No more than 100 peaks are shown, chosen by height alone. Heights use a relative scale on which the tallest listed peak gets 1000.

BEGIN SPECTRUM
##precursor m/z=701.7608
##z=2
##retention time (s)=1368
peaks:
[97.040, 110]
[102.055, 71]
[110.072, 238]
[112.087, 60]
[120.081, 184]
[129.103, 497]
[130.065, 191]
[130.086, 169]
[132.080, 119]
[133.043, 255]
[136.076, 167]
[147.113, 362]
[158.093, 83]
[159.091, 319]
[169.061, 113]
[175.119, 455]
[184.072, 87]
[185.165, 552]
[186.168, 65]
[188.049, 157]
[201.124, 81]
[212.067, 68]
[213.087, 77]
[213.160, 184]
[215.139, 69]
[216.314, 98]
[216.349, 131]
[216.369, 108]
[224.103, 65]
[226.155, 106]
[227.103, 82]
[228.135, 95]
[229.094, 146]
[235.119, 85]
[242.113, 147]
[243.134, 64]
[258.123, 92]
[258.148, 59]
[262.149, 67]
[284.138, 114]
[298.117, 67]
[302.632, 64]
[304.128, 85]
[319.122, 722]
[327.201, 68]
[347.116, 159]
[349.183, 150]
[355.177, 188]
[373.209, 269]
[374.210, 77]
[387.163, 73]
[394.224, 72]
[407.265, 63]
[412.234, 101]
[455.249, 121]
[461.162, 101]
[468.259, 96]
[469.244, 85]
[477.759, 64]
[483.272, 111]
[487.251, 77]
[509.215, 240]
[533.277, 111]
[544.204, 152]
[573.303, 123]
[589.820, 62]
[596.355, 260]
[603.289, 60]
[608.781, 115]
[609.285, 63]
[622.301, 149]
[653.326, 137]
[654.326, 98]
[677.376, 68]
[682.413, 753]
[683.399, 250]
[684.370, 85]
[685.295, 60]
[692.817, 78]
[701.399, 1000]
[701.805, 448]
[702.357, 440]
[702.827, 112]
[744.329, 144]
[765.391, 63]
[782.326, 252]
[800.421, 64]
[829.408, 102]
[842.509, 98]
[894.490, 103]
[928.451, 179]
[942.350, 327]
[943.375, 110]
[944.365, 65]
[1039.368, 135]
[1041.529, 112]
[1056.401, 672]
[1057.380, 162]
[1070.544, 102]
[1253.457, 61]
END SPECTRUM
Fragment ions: a2+ 319.122 | y8+ 1056.401 | y1+ 175.119 | y7+ 942.350 | Imm-W 159.091 | a1+ 133.043 | y6+ 782.326 | y4+ 509.215 | b2+ 347.116 | y3+ 349.183 | y5+ 622.301 | y8-NH3+ 1039.368 | b3+ 461.162 | y1-NH3+ 158.093 | y2+ 262.149 | Imm-R-NH3 112.087
Putative peptide: C[+57.0215]WNC[+57.0215]C[+57.0215]LC[+57.0215]SSR
Assignment confidence: very high
Share of listed intensity explained: 25% | Cleavages seen: 8 of 9 | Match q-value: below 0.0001 | Protein match: Protein transport protein SEC23 (EmuJ_000529300, A0A068Y4C2) | Organism: Echinococcus multilocularis | Residues whose order the peaks leave open: C1-W2

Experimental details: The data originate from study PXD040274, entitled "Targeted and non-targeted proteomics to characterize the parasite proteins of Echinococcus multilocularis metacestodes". The biological material was derived from Echinococcus multilocularis. Experimental condition: material: metacestode vesicle tissue; method: nanoLC C18, Q Exactive, data-dependent label-free. Proteolysis was carried out with trypsin. Fragmentation was done with HCD.